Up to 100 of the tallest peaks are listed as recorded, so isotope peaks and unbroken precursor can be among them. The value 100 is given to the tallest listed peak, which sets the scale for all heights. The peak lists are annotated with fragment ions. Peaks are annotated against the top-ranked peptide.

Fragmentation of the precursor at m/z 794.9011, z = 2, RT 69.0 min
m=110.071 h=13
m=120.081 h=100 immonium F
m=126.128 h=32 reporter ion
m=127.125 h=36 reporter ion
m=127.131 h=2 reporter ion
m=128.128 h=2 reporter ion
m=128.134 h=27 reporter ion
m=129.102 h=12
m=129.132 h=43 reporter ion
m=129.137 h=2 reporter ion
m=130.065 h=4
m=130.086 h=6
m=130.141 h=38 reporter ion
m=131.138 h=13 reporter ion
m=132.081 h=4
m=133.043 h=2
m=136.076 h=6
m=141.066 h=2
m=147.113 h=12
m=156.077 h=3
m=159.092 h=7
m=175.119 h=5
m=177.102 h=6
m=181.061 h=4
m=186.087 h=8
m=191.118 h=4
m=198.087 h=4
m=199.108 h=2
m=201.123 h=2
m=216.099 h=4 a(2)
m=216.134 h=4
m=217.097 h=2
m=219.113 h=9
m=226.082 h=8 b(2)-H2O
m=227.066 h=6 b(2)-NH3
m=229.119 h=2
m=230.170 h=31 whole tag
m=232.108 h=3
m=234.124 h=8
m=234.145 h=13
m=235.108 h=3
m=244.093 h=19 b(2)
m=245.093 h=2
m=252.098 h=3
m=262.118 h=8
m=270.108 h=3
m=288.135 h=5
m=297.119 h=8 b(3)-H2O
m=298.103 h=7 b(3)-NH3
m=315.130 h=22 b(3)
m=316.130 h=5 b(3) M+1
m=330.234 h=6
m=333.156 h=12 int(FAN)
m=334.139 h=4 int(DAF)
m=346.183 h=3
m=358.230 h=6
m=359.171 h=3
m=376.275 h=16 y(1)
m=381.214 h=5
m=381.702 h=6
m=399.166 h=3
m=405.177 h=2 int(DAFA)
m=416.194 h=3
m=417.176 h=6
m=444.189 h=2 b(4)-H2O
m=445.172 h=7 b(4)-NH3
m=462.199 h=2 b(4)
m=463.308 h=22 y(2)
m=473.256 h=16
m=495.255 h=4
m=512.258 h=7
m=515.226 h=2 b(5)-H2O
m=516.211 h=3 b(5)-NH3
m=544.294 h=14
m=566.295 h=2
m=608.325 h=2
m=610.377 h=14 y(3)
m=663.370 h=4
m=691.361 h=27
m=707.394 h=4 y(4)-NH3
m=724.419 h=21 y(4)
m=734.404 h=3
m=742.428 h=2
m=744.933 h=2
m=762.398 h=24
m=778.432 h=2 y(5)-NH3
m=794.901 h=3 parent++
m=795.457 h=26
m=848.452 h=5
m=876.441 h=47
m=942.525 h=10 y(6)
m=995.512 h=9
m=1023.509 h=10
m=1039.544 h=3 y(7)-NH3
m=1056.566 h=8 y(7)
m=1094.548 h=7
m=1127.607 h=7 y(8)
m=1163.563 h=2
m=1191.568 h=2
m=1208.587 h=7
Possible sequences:
#1 QDAFANFANFSK[TMT6plex]: 99%
Modified residues: a TMT 6/10/11-plex tag on K12
Intensity explained: 56%
Cleavages seen: 9 of 11
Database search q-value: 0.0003
From protein: Clathrin interactor 1 (CLINT1, Q14677)
Position in protein: 614-625
Organism: Homo sapiens
Order not shown by the fragments: Q1-D2, F7-A8

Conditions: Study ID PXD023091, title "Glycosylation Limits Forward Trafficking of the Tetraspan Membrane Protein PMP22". The sample originates from Homo sapiens. The study asks how N-glycosylation and ER quality control factors limit plasma membrane trafficking of PMP22 and its Charcot-Marie-Tooth disease variants. Myc-tagged wild type, glycosylation-deficient N41Q and unstable L16P PMP22 were expressed in HEK293 cells and co-immunoprecipitated with anti-myc beads; interacting proteins were quantified by TMT 6-plex against mock (untagged) controls. Sample conditions: strain: HEK293; material: cell lysate; treatment: anti-myc co-immunoprecipitation (PMP22 bait); extract: anti-myc immunoprecipitate; method: TMT 6-plex, MudPIT LC-MS/MS. For digestion, trypsin was used. The fragmentation method was HCD.